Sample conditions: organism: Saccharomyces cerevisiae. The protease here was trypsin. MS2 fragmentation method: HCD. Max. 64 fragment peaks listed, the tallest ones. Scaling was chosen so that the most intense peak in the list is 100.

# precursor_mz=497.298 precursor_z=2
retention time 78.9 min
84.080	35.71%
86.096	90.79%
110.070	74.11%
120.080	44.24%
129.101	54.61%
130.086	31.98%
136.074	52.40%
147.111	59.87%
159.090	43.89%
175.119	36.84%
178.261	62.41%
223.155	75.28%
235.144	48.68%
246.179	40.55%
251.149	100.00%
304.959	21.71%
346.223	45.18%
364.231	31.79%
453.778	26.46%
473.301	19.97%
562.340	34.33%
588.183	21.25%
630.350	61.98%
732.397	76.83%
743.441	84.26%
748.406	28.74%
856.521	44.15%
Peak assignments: 147.111 is y1+ +K, 246.179 is y2+ +V, 630.350 is y5+ +PTW, 743.441 is y6+ +L, 856.521 is y7+ +L, 251.149 is b2+ +HL, 364.231 is b3+ +L, 748.406 is b6+ +PTW, 129.101 is y1-H2O+, 130.086 is y1-NH3+, 346.223 is b3-H2O+, 223.155 is a2+, 84.080 is imm K-NH3, 86.096 is imm L/I, 110.070 is imm H, 159.090 is imm W
Candidate peptides:
1. HLLPTWVK: very strong, 99%
Calculated monoisotopic mass: 992.5807 Da
Explained intensity: 67%
Bonds covered: 5 of 7
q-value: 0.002
Precursor neutral mass: 992.581 Da
Order not fixed by the main ion series: P4-W6